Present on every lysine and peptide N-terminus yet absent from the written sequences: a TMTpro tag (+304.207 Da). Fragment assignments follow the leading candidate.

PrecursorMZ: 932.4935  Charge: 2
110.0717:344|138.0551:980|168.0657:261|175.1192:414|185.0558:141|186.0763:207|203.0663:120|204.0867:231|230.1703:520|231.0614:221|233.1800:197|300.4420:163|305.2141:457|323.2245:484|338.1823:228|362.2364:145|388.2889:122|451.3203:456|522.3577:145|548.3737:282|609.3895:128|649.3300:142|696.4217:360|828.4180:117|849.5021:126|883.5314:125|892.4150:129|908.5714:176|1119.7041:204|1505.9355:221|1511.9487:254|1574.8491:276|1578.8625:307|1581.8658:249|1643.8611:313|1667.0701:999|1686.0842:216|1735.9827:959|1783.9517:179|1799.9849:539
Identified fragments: [(451.3203, "y1 +K"), (522.3577, "y2 +A"), (609.3895, "y3 +S"), (696.4217, "y4 +S"), (908.5714, "y6 +LV"), (362.2364, "b1 +G"), (892.4150, "b7-CH4SO"), (305.2141, "tag ion")]
Matches:
1) GM[Oxidation]GGAM[Oxidation]DLVSSAK, 0.90
Modifications: oxidation on M2 and oxidation on M6 | Theoretical neutral mass: 1862.9727 Da | Precursor error: -0.1 ppm | Explained intensity: 16% | Bond coverage: 6 of 12 | Protein's organism: Homo sapiens | Precursor neutral mass: 1862.972 Da | Stretches of unproven order: M2-D7, L8-V9

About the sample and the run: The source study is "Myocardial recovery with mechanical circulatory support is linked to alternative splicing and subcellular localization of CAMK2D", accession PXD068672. Sample: Homo sapiens. Recorded for this sample: material: left ventricular myocardium. Proteolysis: trypsin. Spectrometer: Q Exactive HF-X. Peaks come from MaxQuant's processed lists, in which most multiply charged fragments are given as 1+.